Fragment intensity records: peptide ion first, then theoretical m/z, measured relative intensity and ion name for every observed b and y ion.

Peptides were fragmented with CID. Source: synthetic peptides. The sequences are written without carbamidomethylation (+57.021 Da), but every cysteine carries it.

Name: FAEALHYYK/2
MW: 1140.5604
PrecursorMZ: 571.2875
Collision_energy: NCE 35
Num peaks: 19
219.11 32 b2
305.65 2 y4^2
310.18 16 y2
348.16 15 b3
397.71 4 y6^2
416.70 1 b7^2
419.19 17 b4
462.23 44 y7^2
473.24 38 y3
498.23 49 b8^2
532.28 11 b5
610.30 62 y4
669.34 31 b6
723.38 52 y5
794.42 71 y6
832.40 29 b7
923.46 100 y7
994.50 16 y8
995.46 41 b8

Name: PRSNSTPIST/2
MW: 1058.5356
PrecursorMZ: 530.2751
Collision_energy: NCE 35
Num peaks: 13
207.10 17 y2
254.16 3 b2
341.19 1 b3
370.69 20 b7^2
417.23 45 y4
427.23 31 b8^2
470.75 100 b9^2
481.75 3 y9^2
518.28 17 y5
542.27 4 b5
643.32 55 b6
853.45 65 b8
940.48 8 b9

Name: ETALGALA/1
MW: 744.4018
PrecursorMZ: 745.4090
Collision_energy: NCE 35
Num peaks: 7
331.20 1 y4
415.22 4 b4
444.28 10 y5
472.24 2 b5
515.32 7 y6
543.28 38 b6
656.36 100 b7

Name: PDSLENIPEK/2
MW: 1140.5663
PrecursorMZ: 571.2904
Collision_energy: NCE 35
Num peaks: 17
213.09 20 b2
276.16 4 y2
300.12 13 b3
373.21 100 y3
413.20 8 b4
465.25 2 y8^2
486.29 17 y4
542.25 22 b5
600.34 28 y5
656.29 13 b6
729.38 54 y6
769.37 48 b7
842.46 19 y7
866.43 3 b8
929.49 75 y8
995.47 11 b9
1044.52 29 y9

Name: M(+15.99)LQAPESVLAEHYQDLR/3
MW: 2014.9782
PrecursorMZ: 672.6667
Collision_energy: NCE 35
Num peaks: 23
261.13 10 b2
288.20 27 y2
389.19 18 b3
416.21 1 y6^2
460.22 12 b4
516.25 2 y8^2
531.29 1 y4
572.79 4 y9^2
622.33 1 y10^2
661.82 2 b12^2
665.84 1 y11^2
694.35 2 y5
730.36 2 y12^2
778.89 98 y13^2
814.41 100 y14^2
831.41 3 y6
864.90 35 b15^2
872.42 1 b8
878.44 92 y15^2
934.98 8 y16^2
960.45 2 y7
1031.49 2 y8
1144.57 2 y9

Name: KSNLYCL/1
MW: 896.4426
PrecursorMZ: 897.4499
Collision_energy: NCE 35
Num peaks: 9
292.13 9 y2
330.18 3 b3
443.26 23 b4
455.20 12 y3
568.28 3 y4
606.32 100 b5
682.32 6 y5
766.36 89 b6
769.35 11 y6

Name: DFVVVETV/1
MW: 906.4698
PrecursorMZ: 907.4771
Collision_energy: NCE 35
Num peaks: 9
263.10 1 b2
362.17 14 b3
447.24 4 y4
461.24 23 b4
546.31 5 y5
560.31 37 b5
645.38 3 y6
689.35 64 b6
790.40 100 b7

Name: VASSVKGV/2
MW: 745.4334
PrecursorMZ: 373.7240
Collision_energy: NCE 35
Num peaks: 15
171.11 38 b2
175.11 2 y2
258.14 4 b3
288.67 2 y6^2
303.20 2 y3
315.18 1 b7^2
324.19 4 y7^2
345.18 3 b4
402.27 5 y4
444.25 2 b5
489.30 6 y5
572.34 2 b6
576.34 100 y6
629.36 2 b7
647.37 7 y7

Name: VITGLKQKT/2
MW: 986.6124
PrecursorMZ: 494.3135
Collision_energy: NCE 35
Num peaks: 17
213.16 58 b2
248.16 4 y2
314.21 19 b3
337.71 8 y6^2
371.23 23 b4
376.22 8 y3
388.24 62 y7^2
434.78 88 b8^2
444.78 27 y8^2
484.31 62 b5
504.31 8 y4
612.41 8 b6
617.40 100 y5
674.42 27 y6
740.47 15 b7
775.47 65 y7
868.56 19 b8

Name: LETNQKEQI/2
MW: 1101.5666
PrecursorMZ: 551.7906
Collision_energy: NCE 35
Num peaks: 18
243.13 33 b2
260.16 5 y2
344.18 10 b3
389.20 2 y3
422.21 14 b7^2
430.73 31 y7^2
458.22 4 b4
486.24 100 b8^2
495.25 9 y8^2
517.30 18 y4
586.28 13 b5
645.36 9 y5
714.38 5 b6
759.40 14 y6
843.42 23 b7
860.45 55 y7
971.48 9 b8
989.49 3 y8